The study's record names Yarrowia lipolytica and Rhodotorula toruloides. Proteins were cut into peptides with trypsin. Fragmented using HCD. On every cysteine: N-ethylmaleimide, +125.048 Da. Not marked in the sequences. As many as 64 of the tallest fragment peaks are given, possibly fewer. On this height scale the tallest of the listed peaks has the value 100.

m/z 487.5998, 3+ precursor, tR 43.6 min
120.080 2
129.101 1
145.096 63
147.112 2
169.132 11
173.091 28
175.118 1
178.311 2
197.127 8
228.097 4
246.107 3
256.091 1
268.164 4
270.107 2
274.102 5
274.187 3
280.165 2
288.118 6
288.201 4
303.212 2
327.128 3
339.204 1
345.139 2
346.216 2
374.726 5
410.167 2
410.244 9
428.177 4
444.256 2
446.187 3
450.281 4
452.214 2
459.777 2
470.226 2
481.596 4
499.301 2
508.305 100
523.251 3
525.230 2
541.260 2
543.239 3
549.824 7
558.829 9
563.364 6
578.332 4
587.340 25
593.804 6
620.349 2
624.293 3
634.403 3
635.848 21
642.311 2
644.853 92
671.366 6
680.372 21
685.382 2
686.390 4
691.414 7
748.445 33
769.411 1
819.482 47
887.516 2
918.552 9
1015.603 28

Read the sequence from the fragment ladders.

The precursor, m/z 487.5998 with charge state 3+, has neutral mass 1459.778 Da.

y fragments, read from the C-terminus, starting with one water and one proton (19.018):
y1 147.112: +128.094 = K
y2 303.212: +156.100 = R
y3 450.281: +147.069 = F
y4 563.364: +113.083 = L/I
y5 634.403: +71.039 = A
y? 748.445: +114.042 = a gap consistent with N, or G + G
y? 819.482: +71.037 = A
y? 918.552: +99.070 = V
y? 1015.603: +97.051 = P
Intact peptide (MH+) less the final y ion: 445.18 = an unresolved gap

The b series is read from the N-terminus and starts from a proton (1.007):
b2 173.091: +172.084 = a mass that would fit A + T
b3 288.118: +115.027 = D
b4 345.139: +57.021 = G
b5 446.187: +101.048 = T
b6 543.239: +97.052 = P
b7 642.311: +99.072 = V

That gives <gap 172.084>DGTPVA<gap 114.042>ALFRK; these steps do not settle the rest. Read L as L or I.

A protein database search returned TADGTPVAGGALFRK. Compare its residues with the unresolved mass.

The gap of 172.084 is TA, calculated 172.085.
The gap of 114.042 is GG, calculated 114.043.
The peptide's calculated mass is 1459.778 Da.

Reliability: secure
Ion assignments: {"y1": 147.112, "y2": 303.212, "y3": 450.281, "y4": 563.364, "y5": 634.403, "y6^2": 346.216, "y7": 748.445, "y7^2": 374.726, "y8": 819.482, "y8^2": 410.244, "y9": 918.552, "y9^2": 459.777, "y10": 1015.603, "y10^2": 508.305, "y11^2": 558.829, "y12^2": 587.340, "y13^2": 644.853, "y14^2": 680.372, "b2": 173.091, "b3": 288.118, "b4": 345.139, "b5": 446.187, "b6": 543.239, "b7": 642.311, "y1-H2O": 129.101, "y11-H2O^2": 549.824, "y12-H2O^2": 578.332, "y13-H2O^2": 635.848, "y14-H2O^2": 671.366, "b3-H2O": 270.107, "b4-H2O": 327.128, "b5-H2O": 428.177, "b6-H2O": 525.230, "b7-H2O": 624.293, "a2": 145.096, "precursor-H2O^3": 481.596, "PV-CO internal": 169.132, "PV internal": 197.127, "DGT-H2O internal": 256.091, "PVA internal": 268.164, "DGT internal": 274.102, "imm(F)": 120.080}